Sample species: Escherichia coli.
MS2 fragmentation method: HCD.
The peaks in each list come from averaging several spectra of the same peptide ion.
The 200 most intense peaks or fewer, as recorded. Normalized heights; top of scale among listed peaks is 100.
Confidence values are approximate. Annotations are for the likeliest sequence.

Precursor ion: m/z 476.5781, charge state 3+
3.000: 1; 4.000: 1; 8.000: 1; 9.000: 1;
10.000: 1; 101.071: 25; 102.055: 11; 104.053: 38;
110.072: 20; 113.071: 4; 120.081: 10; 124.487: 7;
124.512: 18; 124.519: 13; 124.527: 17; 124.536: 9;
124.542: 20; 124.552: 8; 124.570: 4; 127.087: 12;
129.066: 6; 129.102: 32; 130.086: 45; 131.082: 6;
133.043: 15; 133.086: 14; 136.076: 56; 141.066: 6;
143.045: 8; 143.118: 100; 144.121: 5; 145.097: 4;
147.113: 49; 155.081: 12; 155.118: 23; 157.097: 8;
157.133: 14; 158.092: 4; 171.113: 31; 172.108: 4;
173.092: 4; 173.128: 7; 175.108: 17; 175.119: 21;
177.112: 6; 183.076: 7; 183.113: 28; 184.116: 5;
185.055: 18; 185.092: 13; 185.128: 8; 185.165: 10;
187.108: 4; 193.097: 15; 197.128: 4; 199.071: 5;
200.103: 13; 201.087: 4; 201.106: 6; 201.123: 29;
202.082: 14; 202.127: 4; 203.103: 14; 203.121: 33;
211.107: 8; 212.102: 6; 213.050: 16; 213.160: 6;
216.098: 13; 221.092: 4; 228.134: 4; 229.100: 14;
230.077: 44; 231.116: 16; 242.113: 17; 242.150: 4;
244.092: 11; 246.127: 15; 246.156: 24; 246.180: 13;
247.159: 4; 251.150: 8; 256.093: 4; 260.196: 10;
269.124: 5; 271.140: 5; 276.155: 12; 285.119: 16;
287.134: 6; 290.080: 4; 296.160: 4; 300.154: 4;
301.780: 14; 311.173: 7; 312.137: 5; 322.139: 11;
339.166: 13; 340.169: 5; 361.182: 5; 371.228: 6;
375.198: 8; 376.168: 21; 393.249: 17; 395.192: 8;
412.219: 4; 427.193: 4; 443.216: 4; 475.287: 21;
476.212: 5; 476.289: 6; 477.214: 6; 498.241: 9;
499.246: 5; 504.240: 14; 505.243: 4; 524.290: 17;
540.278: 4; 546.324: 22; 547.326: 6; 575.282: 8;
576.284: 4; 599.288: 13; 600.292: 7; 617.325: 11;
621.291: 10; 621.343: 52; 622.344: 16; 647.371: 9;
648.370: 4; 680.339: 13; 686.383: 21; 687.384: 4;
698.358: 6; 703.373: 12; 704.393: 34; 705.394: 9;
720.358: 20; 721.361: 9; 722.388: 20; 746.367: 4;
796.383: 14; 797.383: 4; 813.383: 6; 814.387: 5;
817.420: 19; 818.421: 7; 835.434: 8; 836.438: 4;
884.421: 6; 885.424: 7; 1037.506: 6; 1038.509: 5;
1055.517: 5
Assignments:
  147.113 y1+ +K
  260.196 y2+ +I
  546.324 y5+ +ASQ
  647.371 y6+ +T
  704.393 y7+ +G
  835.434 y8+ +M
  1055.517 y10+ +GY
  171.113 b2+ +AV
  129.102 y1-H2O+
  130.086 y1-NH3+
  371.228 y3-NH3+
  686.383 y7-H2O+
  817.420 y8-H2O+
  1037.506 y10-H2O+
  412.219 b5-H2O+
  575.282 b6-H2O+
  143.118 a2+
  269.124 ASQ-H2O internal
  287.134 ASQ internal
  322.139 TGY internal
  101.071 imm. Q
  104.053 imm. M
  136.076 imm. Y
  144.121 a2+ 13C
  547.326 y5+ 13C
  576.284 b6-H2O+ 13C
  648.370 y6+ 13C
  687.384 y7-H2O+ 13C
  705.394 y7+ 13C
  818.421 y8-H2O+ 13C
  836.438 y8+ 13C
  1038.509 y10-H2O+ 13C
Proposed sequence: AVTTGYMGTASQIK (confidence 0.99)
Molecular formula: C61H102N16O21S; Theoretical neutral mass: 1426.7126 Da; Explained intensity: 32%; Bonds covered: 8 of 13; Protein's organism: Escherichia coli